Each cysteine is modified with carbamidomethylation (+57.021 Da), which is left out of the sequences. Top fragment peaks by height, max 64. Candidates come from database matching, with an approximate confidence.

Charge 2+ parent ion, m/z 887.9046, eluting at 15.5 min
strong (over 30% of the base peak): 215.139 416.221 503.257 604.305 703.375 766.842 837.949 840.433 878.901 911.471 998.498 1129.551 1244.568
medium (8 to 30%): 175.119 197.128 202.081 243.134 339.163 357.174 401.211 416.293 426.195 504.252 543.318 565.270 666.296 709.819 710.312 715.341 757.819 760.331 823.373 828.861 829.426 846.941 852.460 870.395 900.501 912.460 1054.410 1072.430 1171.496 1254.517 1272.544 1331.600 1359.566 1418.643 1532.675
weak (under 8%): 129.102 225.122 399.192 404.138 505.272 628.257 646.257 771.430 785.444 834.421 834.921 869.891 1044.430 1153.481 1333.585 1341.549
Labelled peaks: 175.119 -> y1, 416.221 -> y4, 503.257 -> y5, 604.305 -> y6, 703.375 -> y7, 840.433 -> y8, 911.471 -> y9, 998.498 -> y10, 1129.551 -> y11, 565.270 -> y11++, 1244.568 -> y12, 1331.600 -> y13, 666.296 -> y13++, 1418.643 -> y14, 709.819 -> y14++, 1532.675 -> y15, 766.842 -> y15++, 823.373 -> y16++, 243.134 -> b2, 357.174 -> b3, 646.257 -> b6, 1072.430 -> b10, 1171.496 -> b11, 1272.544 -> b12, 1359.566 -> b13, 399.192 -> y4-NH3, 225.122 -> b2-H2O, 339.163 -> b3-H2O, 426.195 -> b4-H2O, 628.257 -> b6-H2O, 1054.410 -> b10-H2O, 1153.481 -> b11-H2O, 215.139 -> a2, 878.901 -> precursor-H2O++, 202.081 -> internal NS, 404.138 -> internal NSSD
Proposed sequence: EINSSDMSAHVTSPSGR (0.99)
Modified residues: none
Molecular formula: C70H115N23O29S
Theoretical neutral mass: 1773.7952 Da
Share of listed intensity explained: 74%
Protein match: Filamin-B (FLNB, O75369)
Neutral mass: 1773.795 Da

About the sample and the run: The analysed material came from Homo sapiens. Conditions of this sample: run type: fraction series; strain: Hep3B; material: cells; health: hepatocellular carcinoma; method: Q Exactive, data-dependent LC-MS/MS; fraction: fraction 23. Precursor fragmentation: HCD.